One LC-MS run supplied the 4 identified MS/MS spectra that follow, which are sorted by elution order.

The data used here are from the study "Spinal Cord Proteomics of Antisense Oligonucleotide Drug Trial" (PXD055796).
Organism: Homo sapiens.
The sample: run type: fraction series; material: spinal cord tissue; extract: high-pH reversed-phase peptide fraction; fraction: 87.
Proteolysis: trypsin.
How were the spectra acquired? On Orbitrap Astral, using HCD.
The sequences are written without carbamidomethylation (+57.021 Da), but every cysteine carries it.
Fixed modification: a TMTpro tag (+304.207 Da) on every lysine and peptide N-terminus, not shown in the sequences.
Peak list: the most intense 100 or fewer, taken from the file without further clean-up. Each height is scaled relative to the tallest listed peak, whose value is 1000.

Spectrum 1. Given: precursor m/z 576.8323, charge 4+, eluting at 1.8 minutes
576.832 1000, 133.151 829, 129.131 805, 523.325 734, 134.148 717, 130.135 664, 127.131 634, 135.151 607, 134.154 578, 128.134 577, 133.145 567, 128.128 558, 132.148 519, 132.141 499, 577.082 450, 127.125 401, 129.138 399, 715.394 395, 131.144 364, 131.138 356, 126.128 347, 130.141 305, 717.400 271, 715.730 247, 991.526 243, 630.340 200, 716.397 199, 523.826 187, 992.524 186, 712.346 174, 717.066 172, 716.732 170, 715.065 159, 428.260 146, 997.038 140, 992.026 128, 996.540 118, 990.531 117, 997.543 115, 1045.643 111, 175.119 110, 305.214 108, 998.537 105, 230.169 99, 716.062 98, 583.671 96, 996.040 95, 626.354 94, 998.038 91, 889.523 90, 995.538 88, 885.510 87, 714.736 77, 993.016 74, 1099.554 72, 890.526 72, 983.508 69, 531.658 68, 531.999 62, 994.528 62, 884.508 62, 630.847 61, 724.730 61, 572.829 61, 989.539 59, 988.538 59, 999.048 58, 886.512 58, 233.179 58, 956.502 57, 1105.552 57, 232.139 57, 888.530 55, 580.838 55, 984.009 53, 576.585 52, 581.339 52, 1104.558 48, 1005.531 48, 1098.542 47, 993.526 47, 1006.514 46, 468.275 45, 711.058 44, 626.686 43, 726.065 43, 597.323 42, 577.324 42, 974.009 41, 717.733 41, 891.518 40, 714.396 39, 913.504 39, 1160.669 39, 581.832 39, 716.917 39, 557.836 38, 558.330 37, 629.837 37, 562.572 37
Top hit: YEDKDGKQPVGR
Confidence: secure, 99%
Chemical formula: C83[13C]21H169N21[15N]6O30
Calculated mass: 2303.3055 Da
Bonds covered: 9 of 11
Precursor neutral mass: 2303.300 Da
Peak annotations:
ion	m/z
y1	175.119
y2	232.139
y4	428.260
y7	1045.643
y7++	523.325
y8	1160.669
y8++	580.838
y9+++	531.658
b1	468.275
b2	597.323
b3	712.346
b4++	572.829
b5++	630.340
b7+++	583.671
b8+++	626.354
p++++	576.832
whole tag	305.214
tag reporter	126.128
tag reporter	127.125
tag reporter	127.131
tag reporter	128.128
tag reporter	128.134
tag reporter	129.131
tag reporter	129.138
tag reporter	130.135
tag reporter	130.141
tag reporter	131.138
tag reporter	131.144
tag reporter	132.141
tag reporter	132.148
tag reporter	133.145
tag reporter	133.151
tag reporter	134.148
tag reporter	134.154
tag reporter	135.151
y7++ 13C	523.826
p++++ 13C	577.082
y8++ 13C	581.339
b8+++ 13C	626.686
b5++ 13C	630.847

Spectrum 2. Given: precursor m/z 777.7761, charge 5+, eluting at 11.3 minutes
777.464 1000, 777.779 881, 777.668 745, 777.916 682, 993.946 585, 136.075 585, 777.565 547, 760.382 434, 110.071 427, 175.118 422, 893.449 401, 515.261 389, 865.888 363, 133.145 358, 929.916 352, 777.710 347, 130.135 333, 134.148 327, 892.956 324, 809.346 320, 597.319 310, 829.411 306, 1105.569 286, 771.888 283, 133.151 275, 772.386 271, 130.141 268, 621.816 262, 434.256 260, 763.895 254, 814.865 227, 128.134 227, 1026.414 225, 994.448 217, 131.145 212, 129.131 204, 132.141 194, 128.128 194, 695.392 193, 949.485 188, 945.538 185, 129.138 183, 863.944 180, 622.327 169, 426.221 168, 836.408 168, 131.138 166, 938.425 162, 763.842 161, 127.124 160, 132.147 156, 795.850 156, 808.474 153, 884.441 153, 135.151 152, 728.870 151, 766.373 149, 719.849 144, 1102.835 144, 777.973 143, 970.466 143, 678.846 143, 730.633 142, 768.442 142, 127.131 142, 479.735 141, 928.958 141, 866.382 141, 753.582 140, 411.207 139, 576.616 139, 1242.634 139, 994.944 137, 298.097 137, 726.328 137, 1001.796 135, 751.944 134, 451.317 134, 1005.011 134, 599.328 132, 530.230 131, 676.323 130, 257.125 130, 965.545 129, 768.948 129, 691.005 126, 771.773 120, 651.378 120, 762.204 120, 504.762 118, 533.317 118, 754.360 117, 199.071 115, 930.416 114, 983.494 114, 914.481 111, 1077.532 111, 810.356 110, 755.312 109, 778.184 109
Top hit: EYYSEADASHCIQQILESVNHCHLNGIVHR with an M+1 precursor
Confidence: probable, 90%
Chemical formula: C160[13C]7H256N48[15N]2O53S2
Calculated mass: 3882.8491 Da
Bonds covered: 18 of 29
Precursor neutral mass: 3883.844 Da (M+1 peak)
Peak annotations:
ion	m/z
y1	175.118
y6	695.392
y7	808.474
y8	945.538
y9	1105.569
y10	1242.634
y10++	621.816
y11++	678.846
y13++	771.888
y14++	836.408
y15++	892.956
y16++	949.485
y18++	1077.532
y22+++	884.441
b1	434.256
b2	597.319
b3	760.382
b11++	809.346
b12++	865.888
b13++	929.916
b14++	993.946
y12-NH3++	719.849
y17-NH3++	1005.011
b4-H2O	829.411
int(QQ)	257.125
int(HC)	298.097
imm. H	110.071
imm. Y	136.075
tag reporter	127.124
tag reporter	127.131
tag reporter	128.128
tag reporter	128.134
tag reporter	129.131
tag reporter	129.138
tag reporter	130.135
tag reporter	130.141
tag reporter	131.138
tag reporter	131.145
tag reporter	132.141
tag reporter	132.147
tag reporter	133.145
tag reporter	133.151
tag reporter	134.148
tag reporter	135.151
y13++ 13C	772.386
b12++ 13C	866.382
b13++ 13C	930.416
b14++ 13C	994.448
b14++ 13C2	994.944

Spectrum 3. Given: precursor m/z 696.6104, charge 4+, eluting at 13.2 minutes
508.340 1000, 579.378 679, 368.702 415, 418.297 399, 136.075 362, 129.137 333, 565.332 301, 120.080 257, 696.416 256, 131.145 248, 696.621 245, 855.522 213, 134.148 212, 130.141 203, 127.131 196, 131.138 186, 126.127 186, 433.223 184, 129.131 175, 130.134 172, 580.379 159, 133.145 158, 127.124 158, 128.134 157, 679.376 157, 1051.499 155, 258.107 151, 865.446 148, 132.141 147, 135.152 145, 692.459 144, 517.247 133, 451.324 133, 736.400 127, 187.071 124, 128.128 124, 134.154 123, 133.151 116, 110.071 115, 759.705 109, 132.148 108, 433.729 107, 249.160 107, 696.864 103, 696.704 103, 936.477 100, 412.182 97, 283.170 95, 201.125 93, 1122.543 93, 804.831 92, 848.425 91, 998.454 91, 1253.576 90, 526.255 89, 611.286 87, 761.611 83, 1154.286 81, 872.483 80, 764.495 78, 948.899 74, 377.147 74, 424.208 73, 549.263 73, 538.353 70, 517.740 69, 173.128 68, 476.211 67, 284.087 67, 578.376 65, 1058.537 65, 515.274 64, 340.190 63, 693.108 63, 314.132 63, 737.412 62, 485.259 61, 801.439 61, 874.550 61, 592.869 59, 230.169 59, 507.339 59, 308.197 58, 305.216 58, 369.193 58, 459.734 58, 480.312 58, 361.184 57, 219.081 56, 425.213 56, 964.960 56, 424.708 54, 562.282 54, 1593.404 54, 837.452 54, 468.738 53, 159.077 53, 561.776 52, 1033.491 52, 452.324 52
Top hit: IM[+15.9949]NGEADAMSLDGGFVYIAGK
Confidence: secure, 99%
Chemical formula: C110[13C]14H197N25[15N]4O38S2
Calculated mass: 2782.4167 Da
Bonds covered: 14 of 20
Precursor neutral mass: 2782.412 Da
Peak annotations:
ion	m/z
y1	451.324
y2	508.340
y3	579.378
y4	692.459
y5	855.522
b1	418.297
b2	565.332
b3	679.376
b4	736.400
b5	865.446
b6	936.477
b7	1051.499
b8	1122.543
b9	1253.576
b5-CH4SO	801.439
b5-NH3	848.425
b6-CH4SO	872.483
b7-H2O	1033.491
b8-CH4SO	1058.537
int(GE-CO)	159.077
int(SL-CO)	173.128
int(GE)	187.071
int(SL)	201.125
int(MS)	219.081
int(GEA)	258.107
int(GGFV)	361.184
int(DGGF)	377.147
imm. F	120.080
imm. Y	136.075
whole tag	305.216
tag reporter	126.127
tag reporter	127.124
tag reporter	127.131
tag reporter	128.128
tag reporter	128.134
tag reporter	129.131
tag reporter	129.137
tag reporter	130.134
tag reporter	130.141
tag reporter	131.138
tag reporter	131.145
tag reporter	132.141
tag reporter	132.148
tag reporter	133.145
tag reporter	133.151
tag reporter	134.148
tag reporter	134.154
tag reporter	135.152
y1 13C	452.324
y3 13C	580.379

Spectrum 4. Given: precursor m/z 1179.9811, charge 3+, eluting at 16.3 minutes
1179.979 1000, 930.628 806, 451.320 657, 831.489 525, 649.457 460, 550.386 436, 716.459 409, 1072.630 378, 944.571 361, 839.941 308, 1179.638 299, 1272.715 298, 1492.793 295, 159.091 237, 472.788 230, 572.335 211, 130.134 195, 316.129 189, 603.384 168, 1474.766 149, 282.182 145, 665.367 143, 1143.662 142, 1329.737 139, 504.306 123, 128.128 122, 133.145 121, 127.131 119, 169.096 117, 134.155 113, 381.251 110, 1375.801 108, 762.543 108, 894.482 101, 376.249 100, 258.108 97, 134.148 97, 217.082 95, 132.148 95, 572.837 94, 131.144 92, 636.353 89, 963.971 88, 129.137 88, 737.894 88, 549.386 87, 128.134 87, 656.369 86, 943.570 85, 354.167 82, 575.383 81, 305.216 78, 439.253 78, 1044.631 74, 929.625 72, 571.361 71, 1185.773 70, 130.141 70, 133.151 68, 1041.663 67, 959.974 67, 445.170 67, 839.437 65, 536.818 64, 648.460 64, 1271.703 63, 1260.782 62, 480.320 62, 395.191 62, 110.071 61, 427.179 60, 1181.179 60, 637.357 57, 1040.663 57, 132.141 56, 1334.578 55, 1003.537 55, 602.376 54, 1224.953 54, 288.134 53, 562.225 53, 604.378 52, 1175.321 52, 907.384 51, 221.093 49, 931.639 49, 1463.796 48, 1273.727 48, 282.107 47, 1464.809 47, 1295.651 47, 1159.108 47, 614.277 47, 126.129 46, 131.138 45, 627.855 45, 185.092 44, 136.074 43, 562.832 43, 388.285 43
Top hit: AQVIDLQAEGYWEELLDTTQPAIVVK
Confidence: secure, 99%
Chemical formula: C149[13C]14H259N33[15N]4O49
Calculated mass: 3536.9263 Da
Bonds covered: 18 of 25
Precursor neutral mass: 3536.921 Da
Peak annotations:
ion	m/z
y1	451.320
y2	550.386
y3	649.457
y4	762.543
y6	930.628
y9	1260.782
y10	1375.801
b1	376.249
b2	504.306
b3	603.384
b4	716.459
b5	831.489
b6	944.571
b7	1072.630
b8	1143.662
b9	1272.715
b10	1329.737
b11	1492.793
y7-NH3	1041.663
y8-H2O++	571.361
b11-H2O	1474.766
a3	575.383
a7	1044.631
p+++	1179.979
int(PA)	169.096
int(DT)	217.082
int(GY)	221.093
int(AEG)	258.108
int(PAI)	282.182
int(WE-CO)	288.134
int(WE)	316.129
int(PAIV)	381.251
int(WEE)	445.170
int(PAIVV)	480.320
imm. Y	136.074
imm. W	159.091
whole tag	305.216
tag reporter	126.129
tag reporter	127.131
tag reporter	128.128
tag reporter	128.134
tag reporter	129.137
tag reporter	130.134
tag reporter	130.141
tag reporter	131.138
tag reporter	131.144
tag reporter	132.141
tag reporter	132.148
tag reporter	133.145
tag reporter	133.151
tag reporter	134.148
tag reporter	134.155
y6 13C	931.639
b9 13C	1273.727